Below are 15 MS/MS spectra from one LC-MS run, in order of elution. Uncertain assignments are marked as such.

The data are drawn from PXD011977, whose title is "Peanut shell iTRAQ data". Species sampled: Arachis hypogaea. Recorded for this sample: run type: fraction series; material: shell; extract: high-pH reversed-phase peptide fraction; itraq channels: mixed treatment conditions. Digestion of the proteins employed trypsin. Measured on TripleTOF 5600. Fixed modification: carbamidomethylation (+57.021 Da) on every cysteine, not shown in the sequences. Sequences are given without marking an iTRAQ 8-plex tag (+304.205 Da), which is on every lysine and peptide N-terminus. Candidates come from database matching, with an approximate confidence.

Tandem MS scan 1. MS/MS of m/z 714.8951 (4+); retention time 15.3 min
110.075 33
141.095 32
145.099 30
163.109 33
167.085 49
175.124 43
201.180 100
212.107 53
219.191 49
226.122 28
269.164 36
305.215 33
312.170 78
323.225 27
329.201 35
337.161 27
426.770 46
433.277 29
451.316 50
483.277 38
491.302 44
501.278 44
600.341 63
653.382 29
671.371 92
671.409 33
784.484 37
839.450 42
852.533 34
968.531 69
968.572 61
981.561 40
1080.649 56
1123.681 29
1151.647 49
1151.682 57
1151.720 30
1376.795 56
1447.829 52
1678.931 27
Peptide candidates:
- KN[+0.9840]EVAPGAAETPNPSLAVATPGR | 90%
Modifications: deamidation on N2
Elemental formula: C110[13C]14H206N34[15N]2O40
Theoretical neutral mass: 2855.5602 Da
Intensity explained: 46%
Protein match: H15 domain-containing protein (Ahy_B05g075290, A0A444Z0V8)
Observed mass: 2855.551 Da
Assigned peaks: 312.170 y3-NH3 | 426.770 b2++ | 491.302 b3++ | 501.278 y5 | 600.341 y6 | 653.382 b7++ | 671.371 y7 | 839.450 b11++ | 852.533 b2 | 968.531 y10 | 981.561 b3 | 1080.649 b4 | 1123.681 a5 | 1151.682 b5 | 1376.795 b8 | 1447.829 b9

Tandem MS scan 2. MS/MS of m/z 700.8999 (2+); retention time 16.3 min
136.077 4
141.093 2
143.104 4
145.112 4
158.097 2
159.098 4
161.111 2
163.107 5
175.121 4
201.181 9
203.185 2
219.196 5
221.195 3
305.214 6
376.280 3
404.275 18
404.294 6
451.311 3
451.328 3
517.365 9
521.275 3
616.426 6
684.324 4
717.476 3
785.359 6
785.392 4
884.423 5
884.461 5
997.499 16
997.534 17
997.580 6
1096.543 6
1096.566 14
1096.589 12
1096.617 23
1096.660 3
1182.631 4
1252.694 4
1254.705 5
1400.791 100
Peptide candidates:
- VLVTYTASSR | 99%
Modifications: only the fixed ones
Elemental formula: C55[13C]7H105N16[15N]O19
Theoretical neutral mass: 1399.7978 Da
Intensity explained: 24%
Observed mass: 1399.785 Da
Assigned peaks: 136.077 Y immonium | 175.121 y1 | 305.214 whole tag | 376.280 a1 | 404.275 b1 | 517.365 b2 | 521.275 y5 | 616.426 b3 | 684.324 y6 | 717.476 b4 | 785.392 y7 | 884.461 y8 | 997.534 y9

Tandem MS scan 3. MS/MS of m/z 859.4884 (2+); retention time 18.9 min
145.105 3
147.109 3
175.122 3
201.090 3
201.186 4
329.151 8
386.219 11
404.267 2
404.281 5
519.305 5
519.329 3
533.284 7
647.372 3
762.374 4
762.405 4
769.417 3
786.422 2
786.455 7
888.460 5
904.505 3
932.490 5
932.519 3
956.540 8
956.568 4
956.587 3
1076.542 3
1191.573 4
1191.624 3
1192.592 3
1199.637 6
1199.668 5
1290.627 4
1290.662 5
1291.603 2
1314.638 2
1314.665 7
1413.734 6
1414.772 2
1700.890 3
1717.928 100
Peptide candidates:
- VDQN[+0.9840]GLPLGTSVGR | 80%
Observed mass: 1716.962 Da
Assigned peaks: 175.122 y1 | 404.281 b1 | 519.305 b2 | 647.372 b3 | 762.405 b4 | 769.417 y8-NH3 | 786.455 y8 | 904.505 a6 | 932.490 b6 | 956.540 y10 | 1199.637 y12 | 1199.668 b9 | 1314.665 y13 | 1717.928 precursor

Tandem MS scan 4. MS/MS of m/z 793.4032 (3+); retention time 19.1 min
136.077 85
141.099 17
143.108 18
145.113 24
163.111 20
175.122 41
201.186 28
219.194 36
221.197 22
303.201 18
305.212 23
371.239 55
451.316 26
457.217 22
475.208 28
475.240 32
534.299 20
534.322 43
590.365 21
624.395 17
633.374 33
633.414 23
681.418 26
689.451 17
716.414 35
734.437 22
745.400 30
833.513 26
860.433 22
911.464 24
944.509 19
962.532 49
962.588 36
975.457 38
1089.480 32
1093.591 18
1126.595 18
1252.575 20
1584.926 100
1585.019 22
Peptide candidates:
- TQVTVEYYNDN[+0.9840]GAM[+15.9949]VPVR at M+1 | 75%
Observed mass: 2377.188 Da (M+1 peak)
Assigned peaks: 136.077 Y immonium | 175.122 y1 | 305.212 whole tag | 371.239 y3 | 534.322 b2 | 716.414 b4-H2O | 734.437 b4 | 745.400 y7 | 833.513 b5 | 860.433 y8 | 911.464 y9-CH4SO | 962.532 b6 | 975.457 y9 | 1089.480 y10 | 1252.575 y11

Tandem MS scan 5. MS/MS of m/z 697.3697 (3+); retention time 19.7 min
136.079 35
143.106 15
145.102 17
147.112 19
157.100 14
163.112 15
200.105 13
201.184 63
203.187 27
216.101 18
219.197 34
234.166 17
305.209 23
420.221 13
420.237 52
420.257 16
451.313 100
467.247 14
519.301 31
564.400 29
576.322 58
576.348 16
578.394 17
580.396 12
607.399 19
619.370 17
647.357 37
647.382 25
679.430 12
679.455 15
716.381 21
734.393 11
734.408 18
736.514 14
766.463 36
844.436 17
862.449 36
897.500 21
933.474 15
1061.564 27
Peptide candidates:
- DVGASQAQMMSDIK at M+1 | 98%
Modifications: only the fixed ones
Elemental formula: C73[13C]14H149N23[15N]2O29S2
Theoretical neutral mass: 2088.0805 Da
Intensity explained: 54%
Observed mass: 2089.087 Da (M+1 peak)
Assigned peaks: 305.209 whole tag | 420.237 b1 | 451.313 y1 | 519.301 b2 | 564.400 y2 | 576.322 b3 | 619.370 a4 | 647.357 b4 | 679.430 y3 | 716.381 b5-H2O | 734.393 b5 | 766.463 y4 | 844.436 b6-H2O | 862.449 b6 | 897.500 y5 | 933.474 b7 | 1061.564 b8

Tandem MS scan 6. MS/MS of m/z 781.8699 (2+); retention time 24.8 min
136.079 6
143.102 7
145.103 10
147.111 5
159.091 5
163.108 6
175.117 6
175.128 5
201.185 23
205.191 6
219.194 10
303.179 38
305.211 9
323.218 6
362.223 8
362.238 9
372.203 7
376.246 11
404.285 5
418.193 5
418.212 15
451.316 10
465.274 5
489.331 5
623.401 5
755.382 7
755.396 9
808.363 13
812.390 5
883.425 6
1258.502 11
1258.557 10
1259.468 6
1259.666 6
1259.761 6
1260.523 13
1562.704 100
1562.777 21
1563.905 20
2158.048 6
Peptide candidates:
- GMFDGAFDN[+0.9840]AGR | 99%
Modifications: deamidation on N9
Elemental formula: C60[13C]7H99N18[15N]O22S
Theoretical neutral mass: 1561.7138 Da
Intensity explained: 22%
Observed mass: 1561.725 Da
Assigned peaks: 175.117 y1 | 303.179 y3 | 362.238 b1 | 418.212 y4 | 465.274 a2 | 755.382 b4 | 808.363 y8 | 812.390 b5 | 883.425 b6

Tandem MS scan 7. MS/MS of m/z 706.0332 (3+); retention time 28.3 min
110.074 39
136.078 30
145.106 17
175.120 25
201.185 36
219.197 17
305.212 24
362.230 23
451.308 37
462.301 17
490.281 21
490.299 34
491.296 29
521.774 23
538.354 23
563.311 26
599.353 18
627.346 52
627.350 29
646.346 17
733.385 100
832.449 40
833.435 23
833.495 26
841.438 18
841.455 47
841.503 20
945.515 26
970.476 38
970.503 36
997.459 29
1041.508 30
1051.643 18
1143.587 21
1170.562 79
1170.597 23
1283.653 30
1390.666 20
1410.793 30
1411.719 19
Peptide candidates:
- GQHVDEAELVSALTEGR at M+1 | 99%
Modifications: only the fixed ones
Elemental formula: C82[13C]7H147N26[15N]O32
Theoretical neutral mass: 2114.0911 Da
Intensity explained: 49%
Protein match: glyoxylate reductase (NADP(+)) (Ahy_A07g037332, A0A445CIE8)
Observed mass: 2115.078 Da (M+1 peak)
Assigned peaks: 110.074 H immonium | 175.120 y1 | 305.212 whole tag | 362.230 b1 | 462.301 a2 | 490.299 b2 | 599.353 a3 | 627.350 b3 | 646.346 y6 | 733.385 y7 | 832.449 y8 | 841.455 b5 | 970.476 b6 | 1041.508 b7 | 1170.562 b8 | 1283.653 b9

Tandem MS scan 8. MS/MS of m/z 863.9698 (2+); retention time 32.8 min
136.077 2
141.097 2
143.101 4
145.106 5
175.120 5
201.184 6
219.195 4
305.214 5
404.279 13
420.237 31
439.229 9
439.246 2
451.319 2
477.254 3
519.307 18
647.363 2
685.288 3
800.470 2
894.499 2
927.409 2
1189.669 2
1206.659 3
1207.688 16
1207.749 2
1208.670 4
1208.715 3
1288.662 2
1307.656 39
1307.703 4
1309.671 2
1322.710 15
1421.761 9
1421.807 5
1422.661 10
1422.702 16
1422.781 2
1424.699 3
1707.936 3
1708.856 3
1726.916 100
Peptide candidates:
- N[+0.9840]GPIILEMDTYR | 55%
Observed mass: 1725.925 Da
Assigned peaks: 136.077 Y immonium | 175.120 y1 | 420.237 b1 | 439.229 y3 | 477.254 b2 | 685.288 y5 | 800.470 b5 | 927.409 y7 | 1288.662 b9 | 1307.656 y11

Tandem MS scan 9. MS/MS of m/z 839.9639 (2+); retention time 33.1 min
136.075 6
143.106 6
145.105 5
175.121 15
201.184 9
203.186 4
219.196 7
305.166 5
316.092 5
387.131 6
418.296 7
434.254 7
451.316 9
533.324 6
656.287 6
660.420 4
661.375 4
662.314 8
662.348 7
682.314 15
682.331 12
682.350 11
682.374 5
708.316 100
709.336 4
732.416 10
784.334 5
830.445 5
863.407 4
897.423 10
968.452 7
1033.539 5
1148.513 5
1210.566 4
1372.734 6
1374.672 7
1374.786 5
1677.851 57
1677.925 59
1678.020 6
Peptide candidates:
- LIEIENNIMER at M+1 | 25%
- LIEIEN[+0.9840]NIMER | 15%
- LIEIENN[+0.9840]IMER | 10%
- LDRALSNPM[+15.9949]WR | 5%
Observed mass: 1677.913 Da (M+1 peak)
Assigned peaks (best match): 175.121 y1 | 418.296 b1 | 660.420 b3 | 830.445 precursor-H2O++ | 1374.786 b9 | 1677.925 precursor

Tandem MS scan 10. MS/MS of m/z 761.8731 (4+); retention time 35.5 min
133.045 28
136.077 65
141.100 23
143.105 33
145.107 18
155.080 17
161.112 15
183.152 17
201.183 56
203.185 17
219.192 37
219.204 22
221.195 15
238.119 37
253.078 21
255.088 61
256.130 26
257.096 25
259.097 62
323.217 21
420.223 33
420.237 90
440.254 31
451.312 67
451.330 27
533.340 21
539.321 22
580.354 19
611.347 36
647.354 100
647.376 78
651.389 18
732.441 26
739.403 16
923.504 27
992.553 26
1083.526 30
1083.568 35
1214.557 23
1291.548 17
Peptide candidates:
- DLNLYCMPASLAVSCSSMQCK at M+1 | 90%
Modifications: only the fixed ones
Elemental formula: C113[13C]14H211N33[15N]2O40S5
Theoretical neutral mass: 3042.4567 Da
Intensity explained: 38%
Observed mass: 3043.463 Da (M+1 peak)
Assigned peaks: 136.077 Y immonium | 238.119 int PAS-H2O | 256.130 int PAS | 420.237 b1 | 451.312 y1 | 611.347 y2 | 647.376 b3 | 739.403 y3 | 923.504 b5 | 1083.526 b6 | 1214.557 b7 | 1291.548 y8

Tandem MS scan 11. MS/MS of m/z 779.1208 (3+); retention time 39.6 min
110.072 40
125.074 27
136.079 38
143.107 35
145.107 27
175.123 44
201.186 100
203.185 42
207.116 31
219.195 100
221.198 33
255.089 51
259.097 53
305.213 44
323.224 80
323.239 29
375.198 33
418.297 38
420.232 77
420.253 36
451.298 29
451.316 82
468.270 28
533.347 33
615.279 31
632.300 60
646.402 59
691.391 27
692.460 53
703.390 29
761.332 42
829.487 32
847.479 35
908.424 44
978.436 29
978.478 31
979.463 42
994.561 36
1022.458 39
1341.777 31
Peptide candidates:
- DLISNFLSDPVHGAIK at M+1 | 75%
Observed mass: 2334.341 Da (M+1 peak)
Assigned peaks: 110.072 H immonium | 305.213 whole tag | 375.198 int NFL | 420.232 b1 | 451.316 y1 | 646.402 b3 | 692.460 y4 | 829.487 b5-H2O | 847.479 b5 | 994.561 b6

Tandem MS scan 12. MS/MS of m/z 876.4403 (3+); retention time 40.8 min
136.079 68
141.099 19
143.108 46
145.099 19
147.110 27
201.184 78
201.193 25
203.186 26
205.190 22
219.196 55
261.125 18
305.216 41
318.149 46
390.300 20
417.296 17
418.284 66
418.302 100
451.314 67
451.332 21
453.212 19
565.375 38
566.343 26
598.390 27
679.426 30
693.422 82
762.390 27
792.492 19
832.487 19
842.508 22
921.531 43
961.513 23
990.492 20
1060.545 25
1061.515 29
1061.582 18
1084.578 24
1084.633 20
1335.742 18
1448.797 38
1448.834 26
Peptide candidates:
- INDN[+0.9840]VEAPYGYMELFDK | 30%
- IN[+0.9840]DNVEAPYGYMELFDK | 15%
The site of the modification is ambiguous.
Observed mass: 2626.299 Da
Assigned peaks (best match): 390.300 a1 | 418.302 b1 | 451.314 y1 | 566.343 y2 | 762.390 b4 | 990.492 b6

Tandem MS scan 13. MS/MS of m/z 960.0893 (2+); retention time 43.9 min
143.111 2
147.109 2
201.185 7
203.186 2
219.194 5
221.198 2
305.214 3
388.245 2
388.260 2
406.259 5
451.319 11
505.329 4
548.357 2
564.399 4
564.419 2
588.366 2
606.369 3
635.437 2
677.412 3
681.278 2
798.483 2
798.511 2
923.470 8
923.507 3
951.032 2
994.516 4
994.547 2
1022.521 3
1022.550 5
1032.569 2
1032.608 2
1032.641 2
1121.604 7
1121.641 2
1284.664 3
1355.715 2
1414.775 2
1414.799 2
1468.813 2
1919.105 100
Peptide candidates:
- TVTAM[+15.9949]VVVYALK | 75%
Observed mass: 1918.164 Da
Assigned peaks: 305.214 whole tag | 406.259 b1 | 451.319 y1 | 505.329 b2 | 548.357 y7++ | 564.399 y2 | 588.366 b3-H2O | 606.369 b3 | 635.437 y3 | 677.412 b4 | 798.511 y4 | 923.507 b6 | 1121.641 b8 | 1468.813 b11

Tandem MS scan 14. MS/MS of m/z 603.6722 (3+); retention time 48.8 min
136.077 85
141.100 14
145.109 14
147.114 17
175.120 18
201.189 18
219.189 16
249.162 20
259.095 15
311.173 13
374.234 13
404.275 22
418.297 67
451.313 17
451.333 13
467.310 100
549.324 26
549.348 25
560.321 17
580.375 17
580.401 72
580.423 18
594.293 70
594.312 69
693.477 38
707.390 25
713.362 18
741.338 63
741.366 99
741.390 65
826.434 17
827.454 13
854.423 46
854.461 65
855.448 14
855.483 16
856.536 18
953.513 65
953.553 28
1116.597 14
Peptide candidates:
- LMPIEDVFSIQGR | 70%
Observed mass: 1807.995 Da
Assigned peaks: 175.120 y1 | 418.297 b1 | 549.348 b2 | 560.321 y5 | 707.390 y6

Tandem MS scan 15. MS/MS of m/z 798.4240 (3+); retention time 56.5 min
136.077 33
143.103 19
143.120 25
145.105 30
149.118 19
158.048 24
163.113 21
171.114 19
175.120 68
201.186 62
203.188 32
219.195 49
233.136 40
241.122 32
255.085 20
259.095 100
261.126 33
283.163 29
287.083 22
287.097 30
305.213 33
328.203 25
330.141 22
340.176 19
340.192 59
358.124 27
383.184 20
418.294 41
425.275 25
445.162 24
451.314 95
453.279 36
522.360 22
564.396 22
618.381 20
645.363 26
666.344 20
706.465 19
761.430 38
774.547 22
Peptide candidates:
- LAEIYGDEVTSMLTVQYR at M+1 | 30%
- EAESTASSSPTPEKAHR | 25%
The evidence is split between these peptides.
Observed mass: 2392.250 Da (M+1 peak)
Assigned peaks (best match): 136.077 Y immonium | 175.120 y1 | 283.163 y4++ | 305.213 whole tag | 418.294 b1 | 618.381 b3 | 666.344 y5 | 761.430 y6-H2O